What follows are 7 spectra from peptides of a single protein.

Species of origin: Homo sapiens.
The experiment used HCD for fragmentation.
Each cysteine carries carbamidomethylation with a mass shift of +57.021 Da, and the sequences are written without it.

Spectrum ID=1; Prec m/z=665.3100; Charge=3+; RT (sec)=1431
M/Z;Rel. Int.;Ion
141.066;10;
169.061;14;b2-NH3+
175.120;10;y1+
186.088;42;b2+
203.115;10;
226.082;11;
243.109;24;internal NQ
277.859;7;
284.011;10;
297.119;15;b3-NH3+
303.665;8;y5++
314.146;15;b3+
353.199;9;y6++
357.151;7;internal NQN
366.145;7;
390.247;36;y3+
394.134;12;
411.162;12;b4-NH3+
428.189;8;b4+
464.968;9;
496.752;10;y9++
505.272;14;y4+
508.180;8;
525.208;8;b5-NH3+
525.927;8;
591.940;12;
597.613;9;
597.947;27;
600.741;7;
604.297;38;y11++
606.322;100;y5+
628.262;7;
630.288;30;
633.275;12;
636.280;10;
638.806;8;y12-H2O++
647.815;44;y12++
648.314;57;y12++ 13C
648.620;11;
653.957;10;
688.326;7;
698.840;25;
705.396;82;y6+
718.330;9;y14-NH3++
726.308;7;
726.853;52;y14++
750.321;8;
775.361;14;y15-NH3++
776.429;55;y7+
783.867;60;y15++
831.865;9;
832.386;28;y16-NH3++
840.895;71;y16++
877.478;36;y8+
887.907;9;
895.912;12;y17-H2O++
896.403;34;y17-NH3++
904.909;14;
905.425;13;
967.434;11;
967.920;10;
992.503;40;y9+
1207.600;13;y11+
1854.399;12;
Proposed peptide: ANQNNGTSSQDTAVTDSKR
Match confidence: 99%

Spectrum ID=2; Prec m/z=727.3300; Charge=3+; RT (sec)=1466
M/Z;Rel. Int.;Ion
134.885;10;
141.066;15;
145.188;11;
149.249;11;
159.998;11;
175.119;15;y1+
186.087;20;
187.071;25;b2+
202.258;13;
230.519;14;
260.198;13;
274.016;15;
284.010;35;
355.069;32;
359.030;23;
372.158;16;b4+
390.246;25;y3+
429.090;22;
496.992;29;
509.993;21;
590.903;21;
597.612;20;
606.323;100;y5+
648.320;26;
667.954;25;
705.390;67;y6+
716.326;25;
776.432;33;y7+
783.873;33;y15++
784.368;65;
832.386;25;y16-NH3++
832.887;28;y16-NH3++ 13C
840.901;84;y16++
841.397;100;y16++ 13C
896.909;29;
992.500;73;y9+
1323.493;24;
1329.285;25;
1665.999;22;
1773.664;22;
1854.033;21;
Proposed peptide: ADANQNNGTSSQDTAVTDSKR
Match confidence: 90%

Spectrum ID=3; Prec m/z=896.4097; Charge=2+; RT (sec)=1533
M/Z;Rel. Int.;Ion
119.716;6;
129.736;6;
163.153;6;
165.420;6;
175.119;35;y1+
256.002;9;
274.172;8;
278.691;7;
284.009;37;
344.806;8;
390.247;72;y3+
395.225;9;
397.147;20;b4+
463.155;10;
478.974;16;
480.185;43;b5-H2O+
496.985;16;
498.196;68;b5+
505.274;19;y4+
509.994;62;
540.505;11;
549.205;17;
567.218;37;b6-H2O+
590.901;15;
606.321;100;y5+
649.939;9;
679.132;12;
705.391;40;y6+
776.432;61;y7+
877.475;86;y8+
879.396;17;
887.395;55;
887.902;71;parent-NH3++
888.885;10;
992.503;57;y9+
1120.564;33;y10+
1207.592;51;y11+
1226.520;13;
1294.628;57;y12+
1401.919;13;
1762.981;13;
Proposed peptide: [Gln->pyro-Glu]-QNNGTSSQDTAVTDSKR
Match confidence: 99%

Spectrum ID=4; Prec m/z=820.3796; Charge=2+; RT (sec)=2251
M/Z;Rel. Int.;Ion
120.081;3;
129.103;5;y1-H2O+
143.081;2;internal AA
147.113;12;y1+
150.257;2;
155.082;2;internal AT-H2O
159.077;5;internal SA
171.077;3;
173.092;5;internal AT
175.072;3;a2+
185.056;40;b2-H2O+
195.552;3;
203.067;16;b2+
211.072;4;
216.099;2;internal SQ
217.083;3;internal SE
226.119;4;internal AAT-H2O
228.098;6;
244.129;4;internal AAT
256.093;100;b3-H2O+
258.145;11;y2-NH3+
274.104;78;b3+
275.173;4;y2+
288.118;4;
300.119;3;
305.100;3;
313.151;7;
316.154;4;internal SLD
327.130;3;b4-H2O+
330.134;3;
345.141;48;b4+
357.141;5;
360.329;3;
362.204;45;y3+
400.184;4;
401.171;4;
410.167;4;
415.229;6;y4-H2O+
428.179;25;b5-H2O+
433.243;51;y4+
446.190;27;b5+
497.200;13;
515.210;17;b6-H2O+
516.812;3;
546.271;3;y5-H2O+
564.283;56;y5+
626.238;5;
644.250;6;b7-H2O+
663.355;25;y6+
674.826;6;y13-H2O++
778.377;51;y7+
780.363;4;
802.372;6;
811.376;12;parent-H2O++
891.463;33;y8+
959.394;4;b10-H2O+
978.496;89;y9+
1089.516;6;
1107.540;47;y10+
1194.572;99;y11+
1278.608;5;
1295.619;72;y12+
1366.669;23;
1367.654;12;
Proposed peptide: DSAATSESLDVMASQK
Match confidence: 99%

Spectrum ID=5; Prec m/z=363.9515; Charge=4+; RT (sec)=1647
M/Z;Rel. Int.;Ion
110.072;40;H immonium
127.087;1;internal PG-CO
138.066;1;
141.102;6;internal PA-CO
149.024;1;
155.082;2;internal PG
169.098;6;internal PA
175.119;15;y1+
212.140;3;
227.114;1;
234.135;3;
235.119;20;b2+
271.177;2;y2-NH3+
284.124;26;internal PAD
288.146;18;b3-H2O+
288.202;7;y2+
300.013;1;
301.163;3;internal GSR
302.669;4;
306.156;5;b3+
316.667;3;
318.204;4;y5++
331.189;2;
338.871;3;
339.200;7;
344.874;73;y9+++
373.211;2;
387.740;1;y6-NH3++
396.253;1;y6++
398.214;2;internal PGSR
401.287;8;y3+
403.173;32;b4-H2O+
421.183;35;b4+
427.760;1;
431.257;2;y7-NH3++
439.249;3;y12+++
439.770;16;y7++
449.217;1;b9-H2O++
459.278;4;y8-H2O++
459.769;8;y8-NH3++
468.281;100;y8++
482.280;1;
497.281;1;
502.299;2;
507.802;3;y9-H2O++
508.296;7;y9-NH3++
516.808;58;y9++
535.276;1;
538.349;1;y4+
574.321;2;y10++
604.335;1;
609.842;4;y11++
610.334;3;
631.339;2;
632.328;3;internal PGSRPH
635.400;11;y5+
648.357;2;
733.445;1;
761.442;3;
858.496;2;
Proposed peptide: HPADPGSRPHLIR
Match confidence: 99%

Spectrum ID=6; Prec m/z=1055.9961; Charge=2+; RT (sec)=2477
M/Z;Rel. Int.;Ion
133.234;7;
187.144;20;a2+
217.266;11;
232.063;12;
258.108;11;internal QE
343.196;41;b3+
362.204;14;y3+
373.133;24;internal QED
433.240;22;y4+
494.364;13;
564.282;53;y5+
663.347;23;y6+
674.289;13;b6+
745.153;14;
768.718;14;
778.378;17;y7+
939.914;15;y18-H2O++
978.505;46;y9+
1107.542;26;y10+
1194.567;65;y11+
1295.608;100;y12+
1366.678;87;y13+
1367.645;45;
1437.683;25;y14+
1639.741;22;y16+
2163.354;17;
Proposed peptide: TIQEDSAATSESLDVMASQK
Match confidence: 99%

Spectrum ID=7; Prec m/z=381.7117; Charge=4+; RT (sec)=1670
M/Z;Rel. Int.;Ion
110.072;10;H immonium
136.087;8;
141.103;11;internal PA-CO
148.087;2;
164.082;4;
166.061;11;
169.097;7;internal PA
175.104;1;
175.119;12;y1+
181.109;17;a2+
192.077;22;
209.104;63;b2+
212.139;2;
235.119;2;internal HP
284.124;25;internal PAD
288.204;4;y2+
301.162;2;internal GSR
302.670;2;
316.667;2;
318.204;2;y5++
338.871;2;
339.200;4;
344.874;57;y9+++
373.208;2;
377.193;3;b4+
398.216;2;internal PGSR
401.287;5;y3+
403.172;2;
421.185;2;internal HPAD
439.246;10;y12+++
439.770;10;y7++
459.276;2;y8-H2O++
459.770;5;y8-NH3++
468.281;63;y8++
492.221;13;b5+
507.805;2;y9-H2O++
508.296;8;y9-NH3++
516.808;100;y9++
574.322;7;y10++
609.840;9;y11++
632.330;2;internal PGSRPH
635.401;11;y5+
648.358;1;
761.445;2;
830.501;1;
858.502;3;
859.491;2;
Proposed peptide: AHPADPGSRPHLIR
Match confidence: 99%

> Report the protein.
Myelin basic protein (MBP, P02686).

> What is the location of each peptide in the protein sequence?
ADANQNNGTSSQDTAVTDSKR (49-69), ANQNNGTSSQDTAVTDSKR (51-69), QNNGTSSQDTAVTDSKR (53-69), AHPADPGSRPHLIR (80-93), HPADPGSRPHLIR (81-93), TIQEDSAATSESLDVMASQK (119-138), DSAATSESLDVMASQK (123-138).

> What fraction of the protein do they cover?
55 of the 304 residues, or 18%.